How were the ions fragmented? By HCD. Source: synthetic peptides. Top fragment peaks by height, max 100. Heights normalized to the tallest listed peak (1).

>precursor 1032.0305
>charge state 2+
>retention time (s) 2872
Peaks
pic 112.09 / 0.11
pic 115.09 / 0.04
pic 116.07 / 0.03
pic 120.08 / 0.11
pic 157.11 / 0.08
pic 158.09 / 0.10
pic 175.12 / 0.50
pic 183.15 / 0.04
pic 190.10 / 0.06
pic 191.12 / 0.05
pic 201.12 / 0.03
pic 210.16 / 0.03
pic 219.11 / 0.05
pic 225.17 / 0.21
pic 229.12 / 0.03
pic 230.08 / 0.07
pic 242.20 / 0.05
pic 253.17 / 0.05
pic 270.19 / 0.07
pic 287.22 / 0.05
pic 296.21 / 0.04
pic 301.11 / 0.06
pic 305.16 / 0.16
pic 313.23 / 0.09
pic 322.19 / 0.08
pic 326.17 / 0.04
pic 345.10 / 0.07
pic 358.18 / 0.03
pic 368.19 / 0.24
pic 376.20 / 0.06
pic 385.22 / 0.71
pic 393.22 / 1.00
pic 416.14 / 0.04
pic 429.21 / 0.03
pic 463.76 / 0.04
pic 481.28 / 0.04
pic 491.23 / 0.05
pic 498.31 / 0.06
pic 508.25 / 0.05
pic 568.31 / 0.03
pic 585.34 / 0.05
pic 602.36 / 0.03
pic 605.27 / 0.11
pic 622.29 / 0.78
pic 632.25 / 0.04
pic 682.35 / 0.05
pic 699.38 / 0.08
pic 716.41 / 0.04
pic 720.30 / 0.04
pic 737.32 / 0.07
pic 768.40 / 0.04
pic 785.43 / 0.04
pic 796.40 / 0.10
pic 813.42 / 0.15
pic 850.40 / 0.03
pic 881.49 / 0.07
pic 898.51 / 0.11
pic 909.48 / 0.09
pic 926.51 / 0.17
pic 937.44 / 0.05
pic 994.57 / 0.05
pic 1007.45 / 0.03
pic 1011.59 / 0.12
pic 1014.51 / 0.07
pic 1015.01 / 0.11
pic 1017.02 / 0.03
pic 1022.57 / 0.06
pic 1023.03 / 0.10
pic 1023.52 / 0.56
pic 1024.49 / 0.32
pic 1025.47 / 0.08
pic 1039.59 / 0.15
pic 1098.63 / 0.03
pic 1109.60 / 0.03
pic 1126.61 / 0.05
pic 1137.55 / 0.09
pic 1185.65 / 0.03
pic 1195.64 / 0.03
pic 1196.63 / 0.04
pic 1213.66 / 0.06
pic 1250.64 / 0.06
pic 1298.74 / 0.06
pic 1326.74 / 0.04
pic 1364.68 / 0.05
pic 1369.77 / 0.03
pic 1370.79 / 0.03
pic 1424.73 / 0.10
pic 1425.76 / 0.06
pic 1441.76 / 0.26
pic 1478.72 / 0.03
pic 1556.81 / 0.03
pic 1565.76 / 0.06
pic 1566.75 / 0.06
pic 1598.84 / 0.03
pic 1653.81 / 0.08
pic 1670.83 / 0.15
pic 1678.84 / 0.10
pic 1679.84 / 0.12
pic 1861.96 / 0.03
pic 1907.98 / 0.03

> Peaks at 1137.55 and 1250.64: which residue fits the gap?
Taking the difference yields 113.09, in agreement with leucine or isoleucine (L/I), residue mass 113.08.

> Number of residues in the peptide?
It has 18 residues.

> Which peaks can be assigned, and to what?
y3 393.22
y5 622.29
b3 385.22
p-17^2 1023.52
y1 175.12
b13 1441.76
b3-17 368.19
b8 926.51
y2-17 305.16
b7 813.42
b15 1670.83
b9 1039.59
a9 1011.59
y15 iso1 1679.84
y5-17 605.27
imm(F) 120.08
imm(R-17) 112.09
a8 898.51
b7-17 796.40
p-18^2 1023.03
y15 1678.84
y1-17 158.09
b13-17 1424.73
y10 1137.55
b8-17 909.48
y2 322.19
y1-18 157.11
b15-17 1653.81
b6 699.38
y6 737.32
b2 270.19
DND internal 345.10
DN internal 230.08
NDA internal 301.11
b9-17 1022.57
b11 1213.66
y11 1250.64
b4 498.31
y3-17 376.20
a12 1298.74
y14 1565.76
y8 937.44
AF-28 internal 191.12
a2 242.20
y4 508.25
b6-17 682.35
b5 585.34
AF internal 219.11
b2-17 253.17
y12 1364.68
b10 1126.61
y4-17 491.23
DNDA internal 416.14
y6-17 720.30
b11-17 1196.63
b12 1326.74
b4-17 481.28
a7 785.43
LS internal 201.12
y7 850.40
b11-18 1195.64
a11 1185.65
LSNN internal 429.21
b5-17 568.31
y13 1478.72
ID internal 229.12
b10-17 1109.60

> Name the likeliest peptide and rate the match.
RIDLSNNLISSIDNDAFR
Confidence: 0.99
Alternatives: nothing close

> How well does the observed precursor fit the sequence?
The computed m/z is 1032.0294; the error is therefore +1.0 ppm.

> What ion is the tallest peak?
The peak at m/z 393.22 is the ion y3, which here means the last 3 residues (AFR), charge 1+.

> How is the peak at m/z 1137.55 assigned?
At m/z 1137.55: y10, corresponding to the last 10 residues (ISSIDNDAFR), charge 1+.

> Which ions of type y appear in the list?
y1, y2, y3, y4, y5, y6, y7, y8, y10, y11, y12, y13, y14 and y15.